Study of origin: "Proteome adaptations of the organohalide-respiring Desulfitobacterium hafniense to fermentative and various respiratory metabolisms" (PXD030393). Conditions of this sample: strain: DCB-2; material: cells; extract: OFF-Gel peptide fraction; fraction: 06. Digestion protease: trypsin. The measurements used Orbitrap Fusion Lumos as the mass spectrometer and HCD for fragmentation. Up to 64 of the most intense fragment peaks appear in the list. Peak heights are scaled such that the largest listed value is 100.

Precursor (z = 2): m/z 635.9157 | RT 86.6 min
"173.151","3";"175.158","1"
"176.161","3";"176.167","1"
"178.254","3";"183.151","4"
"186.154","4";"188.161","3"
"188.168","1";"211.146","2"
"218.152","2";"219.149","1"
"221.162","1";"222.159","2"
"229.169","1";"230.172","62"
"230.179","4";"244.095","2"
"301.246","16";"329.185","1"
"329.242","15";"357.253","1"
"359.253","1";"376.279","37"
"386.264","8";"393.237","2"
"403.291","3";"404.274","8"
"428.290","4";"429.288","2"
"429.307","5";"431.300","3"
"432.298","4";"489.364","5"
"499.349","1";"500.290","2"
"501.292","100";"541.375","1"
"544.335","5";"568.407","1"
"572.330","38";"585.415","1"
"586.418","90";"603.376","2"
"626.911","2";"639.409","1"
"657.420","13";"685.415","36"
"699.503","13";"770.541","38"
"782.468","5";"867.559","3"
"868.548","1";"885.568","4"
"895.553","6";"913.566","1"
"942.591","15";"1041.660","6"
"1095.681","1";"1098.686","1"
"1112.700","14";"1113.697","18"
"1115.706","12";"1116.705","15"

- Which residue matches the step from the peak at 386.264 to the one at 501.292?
  That is a gap of 115.028, so it matches asparagine (N) with deamidation (residue mass 115.027).

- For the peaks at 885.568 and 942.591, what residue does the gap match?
  Gap of 57.023 observed, consistent with residue mass 57.021 for glycine (G).

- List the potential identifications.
  (tmt)-VGN(deam)ALPIK(tmt)
Confidence: secure

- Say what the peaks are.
  y1 376.28, y2 489.36, y3 586.42, y4 699.50, y5 770.54, y6 885.57, y7 942.59, b1 329.24, b2 386.26, b3 501.29, b4 572.33, b5 685.42, b6 782.47, b7 895.55, y1-NH3 359.25, y3-H2O 568.41, y6-NH3 868.55, a1 301.25, a4 544.34, a5 657.42, a7 867.56, p-H2O 2+ 626.91, internal LP-CO 183.15, internal LP 211.15, internal GN(deam)A 244.10, whole tag 230.17

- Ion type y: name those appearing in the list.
  y1, y2, y3, y4, y5, y6 and y7.

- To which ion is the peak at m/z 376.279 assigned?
  That's y1 at m/z 376.279, in other words the last residue (K), charge 1+.

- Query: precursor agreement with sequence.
  Since the calculated m/z is 635.9104, the error works out to +8.4 ppm.